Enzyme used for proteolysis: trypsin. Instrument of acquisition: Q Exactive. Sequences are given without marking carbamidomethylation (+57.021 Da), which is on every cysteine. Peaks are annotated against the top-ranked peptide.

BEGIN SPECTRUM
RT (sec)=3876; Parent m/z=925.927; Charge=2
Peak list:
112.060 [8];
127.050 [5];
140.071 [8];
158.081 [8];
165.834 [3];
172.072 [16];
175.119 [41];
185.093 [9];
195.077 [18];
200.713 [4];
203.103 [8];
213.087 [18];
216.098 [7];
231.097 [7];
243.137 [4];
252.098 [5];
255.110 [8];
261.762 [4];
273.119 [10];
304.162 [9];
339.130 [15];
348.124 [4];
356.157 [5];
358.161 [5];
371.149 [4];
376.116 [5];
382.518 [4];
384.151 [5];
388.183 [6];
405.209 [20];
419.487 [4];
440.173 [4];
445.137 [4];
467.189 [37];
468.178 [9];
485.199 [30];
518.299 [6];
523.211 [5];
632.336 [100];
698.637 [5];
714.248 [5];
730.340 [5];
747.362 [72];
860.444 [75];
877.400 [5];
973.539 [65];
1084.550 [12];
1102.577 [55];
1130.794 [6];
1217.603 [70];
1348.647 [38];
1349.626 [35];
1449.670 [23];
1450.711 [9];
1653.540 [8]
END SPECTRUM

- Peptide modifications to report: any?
  No, none to report.

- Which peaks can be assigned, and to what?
  632.336 (y5); 860.444 (y7); 747.362 (y6); 1217.603 (y10); 973.539 (y8); 1102.577 (y9); 175.119 (y1); 1348.647 (y11); 485.199 (b5-H2O); 1449.670 (y12); 405.209 (y3); 213.087 (b2-H2O); 172.072 (int GN); 1084.550 (y9-H2O); 273.119 (int TGN); 304.162 (y2); 255.110 (int TGN-H2O); 203.103 (a2); 216.098 (int NT); 231.097 (b2); 388.183 (y3-NH3); 518.299 (y4); 384.151 (b4-H2O); 376.116 (int MDE); 358.161 (int DEL); 730.340 (y6-NH3); 348.124 (int TMD); 243.137 (int EL)

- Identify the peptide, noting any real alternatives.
  ETGNTMDELIDNLTER [0.99]

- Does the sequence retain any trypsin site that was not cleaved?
  Zero missed sites.